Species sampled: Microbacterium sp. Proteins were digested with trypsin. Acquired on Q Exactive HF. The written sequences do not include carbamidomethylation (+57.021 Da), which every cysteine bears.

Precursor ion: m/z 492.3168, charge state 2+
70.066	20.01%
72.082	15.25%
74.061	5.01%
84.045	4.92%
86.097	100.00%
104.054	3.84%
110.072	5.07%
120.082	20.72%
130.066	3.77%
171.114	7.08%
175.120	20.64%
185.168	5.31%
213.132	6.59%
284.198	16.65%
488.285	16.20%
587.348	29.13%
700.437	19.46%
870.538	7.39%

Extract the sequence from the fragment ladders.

The precursor has m/z 492.3168 and charge 2+, which gives a neutral mass of 982.619 Da.

Take water plus a proton (19.018) as the start and read the y series from the C-terminus:
y1 175.120: +156.102 = R
y? 488.285: +313.165 = a gap, left open
y? 587.348: +99.063 = V
y? 700.437: +113.089 = L/I
y? 870.538: +170.101 = a gap that could be A + V, or G + L/I
Whole peptide (MH+) minus the last y ion: 113.09 = L/I

Starting from a proton (1.007), the b series reads from the N-terminus:
b2 171.114: +170.107 = a gap that could be A + V, or G + L/I
b3 284.198: +113.084 = L/I

From b 171.114, y 870.538 and the neutral mass: 57.02 = G

Partial sequence: LGLLV(313.165 Da)R. Leu and Ile weigh the same, so both are written L.

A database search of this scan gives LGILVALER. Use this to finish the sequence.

The gap of 313.165 is ALE, calculated 313.164.
Total: 982.618 Da calculated, 982.619 Da from the precursor.

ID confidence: 0.98
Fragment annotation:
- 86.097: imm(L/I)
- 587.348: y5
- 175.120: y1
- 700.437: y6
- 284.198: b3
- 488.285: y4
- 72.082: imm(V)
- 870.538: y8
- 171.114: b2
- 84.045: imm(E-H2O)